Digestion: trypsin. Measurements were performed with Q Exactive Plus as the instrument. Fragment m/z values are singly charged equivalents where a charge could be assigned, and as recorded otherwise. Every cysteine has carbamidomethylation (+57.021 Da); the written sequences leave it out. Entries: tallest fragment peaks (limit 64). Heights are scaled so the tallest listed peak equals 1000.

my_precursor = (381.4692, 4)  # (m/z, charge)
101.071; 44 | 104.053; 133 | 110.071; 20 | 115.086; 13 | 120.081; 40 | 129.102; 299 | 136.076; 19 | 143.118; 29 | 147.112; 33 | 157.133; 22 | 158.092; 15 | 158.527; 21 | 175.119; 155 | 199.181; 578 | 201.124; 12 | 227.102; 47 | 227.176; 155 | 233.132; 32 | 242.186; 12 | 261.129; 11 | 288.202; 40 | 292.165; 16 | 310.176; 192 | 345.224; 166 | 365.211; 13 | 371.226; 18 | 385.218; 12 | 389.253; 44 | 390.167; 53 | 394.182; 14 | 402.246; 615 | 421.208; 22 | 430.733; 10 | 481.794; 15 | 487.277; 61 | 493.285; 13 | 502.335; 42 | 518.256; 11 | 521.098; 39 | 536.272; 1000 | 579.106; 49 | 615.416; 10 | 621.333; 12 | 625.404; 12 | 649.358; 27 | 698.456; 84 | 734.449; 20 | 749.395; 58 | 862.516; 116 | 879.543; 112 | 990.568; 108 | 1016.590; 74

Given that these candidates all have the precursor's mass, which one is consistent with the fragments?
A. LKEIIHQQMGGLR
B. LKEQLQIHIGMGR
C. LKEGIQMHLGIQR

Answer: A
Count of matched b and y ions: 9 for A, 4 for B and 3 for C.

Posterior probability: 0.99
Fragment annotation:
- imm(Q), 101.071
- imm(M), 104.053
- imm(H), 110.071
- y1-17, 158.092
- y1, 175.119
- b2, 242.186
- y2, 288.202
- y3, 345.224
- b3, 371.226
- y4-17, 385.218
- int. HQQ, 394.182
- y4, 402.246
- b8-17(2+), 487.277
- b6, 734.449
- b7, 862.516
- b8, 990.568